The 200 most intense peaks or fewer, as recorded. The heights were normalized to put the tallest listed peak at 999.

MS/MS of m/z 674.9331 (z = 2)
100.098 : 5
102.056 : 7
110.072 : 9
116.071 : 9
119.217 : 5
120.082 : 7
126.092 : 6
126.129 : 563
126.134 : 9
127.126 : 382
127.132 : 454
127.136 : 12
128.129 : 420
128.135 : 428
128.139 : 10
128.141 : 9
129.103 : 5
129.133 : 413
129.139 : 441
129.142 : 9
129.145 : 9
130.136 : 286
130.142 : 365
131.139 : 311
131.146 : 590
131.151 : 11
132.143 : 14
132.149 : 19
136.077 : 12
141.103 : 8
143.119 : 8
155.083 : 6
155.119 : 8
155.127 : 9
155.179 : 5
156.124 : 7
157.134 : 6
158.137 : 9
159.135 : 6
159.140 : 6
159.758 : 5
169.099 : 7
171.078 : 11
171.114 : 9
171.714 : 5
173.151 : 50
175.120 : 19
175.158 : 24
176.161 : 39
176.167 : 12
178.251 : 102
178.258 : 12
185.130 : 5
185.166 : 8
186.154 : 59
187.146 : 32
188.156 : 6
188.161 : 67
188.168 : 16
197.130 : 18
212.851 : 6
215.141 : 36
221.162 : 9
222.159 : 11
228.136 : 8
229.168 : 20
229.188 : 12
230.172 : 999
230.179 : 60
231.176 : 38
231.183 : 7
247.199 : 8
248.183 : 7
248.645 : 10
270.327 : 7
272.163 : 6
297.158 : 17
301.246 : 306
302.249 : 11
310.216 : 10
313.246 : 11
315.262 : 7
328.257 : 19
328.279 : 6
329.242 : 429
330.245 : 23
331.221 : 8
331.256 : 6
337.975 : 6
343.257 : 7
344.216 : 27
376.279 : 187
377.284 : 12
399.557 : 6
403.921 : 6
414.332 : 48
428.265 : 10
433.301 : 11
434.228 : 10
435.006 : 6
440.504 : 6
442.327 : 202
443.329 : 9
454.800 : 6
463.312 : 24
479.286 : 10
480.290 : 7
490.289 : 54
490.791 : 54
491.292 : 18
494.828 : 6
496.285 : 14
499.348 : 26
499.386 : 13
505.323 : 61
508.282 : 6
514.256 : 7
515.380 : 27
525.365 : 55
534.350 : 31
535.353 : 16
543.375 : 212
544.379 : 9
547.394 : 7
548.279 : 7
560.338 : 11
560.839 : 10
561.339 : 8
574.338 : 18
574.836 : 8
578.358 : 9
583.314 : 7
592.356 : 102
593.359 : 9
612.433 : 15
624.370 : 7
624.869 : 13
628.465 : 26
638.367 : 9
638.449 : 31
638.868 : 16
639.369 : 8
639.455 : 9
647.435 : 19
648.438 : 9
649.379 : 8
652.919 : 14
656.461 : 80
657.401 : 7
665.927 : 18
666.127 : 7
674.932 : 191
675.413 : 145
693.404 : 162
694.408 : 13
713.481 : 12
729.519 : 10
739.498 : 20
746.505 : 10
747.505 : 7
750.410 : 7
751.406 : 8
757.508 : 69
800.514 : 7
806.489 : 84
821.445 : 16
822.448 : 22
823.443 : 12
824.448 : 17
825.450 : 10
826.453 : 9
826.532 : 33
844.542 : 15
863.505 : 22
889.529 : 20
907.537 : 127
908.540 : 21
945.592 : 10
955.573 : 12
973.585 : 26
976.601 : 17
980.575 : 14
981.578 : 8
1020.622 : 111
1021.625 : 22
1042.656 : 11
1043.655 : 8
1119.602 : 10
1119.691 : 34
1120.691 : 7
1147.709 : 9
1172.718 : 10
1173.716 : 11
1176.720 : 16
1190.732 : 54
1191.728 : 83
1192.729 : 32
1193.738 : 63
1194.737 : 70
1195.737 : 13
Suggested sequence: [TMT6plex]-VITLTSEK[TMT6plex]
How sure: confident, 99%
Modified residues: a TMT 6/10/11-plex tag on the N-terminus and a TMT 6/10/11-plex tag on K8
Calculated mass: 1347.8379 Da
Precursor error: +10.2 ppm
Bond coverage: 7 of 7
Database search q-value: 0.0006
Protein: 4Fe-4S ferredoxin iron-sulfur binding domain protein (Dhaf_3746, B8FRK2)
Location: 62-69
Measured neutral mass: 1347.852 Da
Fragment assignments: immonium E = 102.056 | tag reporter = 126.129 | tag reporter = 126.134 | tag reporter = 127.126 | tag reporter = 127.132 | tag reporter = 127.136 | tag reporter = 128.129 | tag reporter = 128.135 | tag reporter = 128.139 | tag reporter = 128.141 | tag reporter = 129.133 | tag reporter = 129.139 | tag reporter = 129.142 | tag reporter = 129.145 | tag reporter = 130.136 | tag reporter = 130.142 | tag reporter = 131.139 | tag reporter = 131.146 | tag reporter = 131.151 | tag reporter isotope = 132.143 | tag reporter isotope = 132.149 | int IT-CO = 187.146 | int IT-H2O = 197.130 | int IT = 215.141 | intact tag = 230.172 | intact tag isotope = 231.176 | a1 = 301.246 | a1 isotope = 302.249 | b1 = 329.242 | b1 isotope = 330.245 | y1 = 376.279 | y1 isotope = 377.284 | a2 = 414.332 | b2 = 442.327 | b2 isotope = 443.329 | y2 = 505.323 | a3 = 515.380 | b3-H2O = 525.365 | b3 = 543.375 | b3 isotope = 544.379 | y3 = 592.356 | y3 isotope = 593.359 | a4 = 628.465 | b4-H2O = 638.449 | b4-H2O isotope = 639.455 | b4 = 656.461 | parent-H2O^2 = 665.927 | parent^2 = 674.932 | y4 = 693.404 | y4 isotope = 694.408 | b5-H2O = 739.498 | b5 = 757.508 | y5 = 806.489 | b6-H2O = 826.532 | b6 = 844.542 | y6-H2O = 889.529 | y6 = 907.537 | y6 isotope = 908.540 | a7 = 945.592 | b7-H2O = 955.573 | b7 = 973.585 | y7 = 1020.622 | y7 isotope = 1021.625

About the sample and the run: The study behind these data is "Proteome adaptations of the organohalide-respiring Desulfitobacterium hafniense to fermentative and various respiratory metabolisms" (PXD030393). The material is from Desulfitobacterium hafniense DCB-2. Conditions of this sample: strain: DCB-2; material: cells; extract: OFF-Gel peptide fraction; fraction: 07. Protein digestion was performed with trypsin. Spectra from Orbitrap Fusion Lumos, fragmentation method HCD.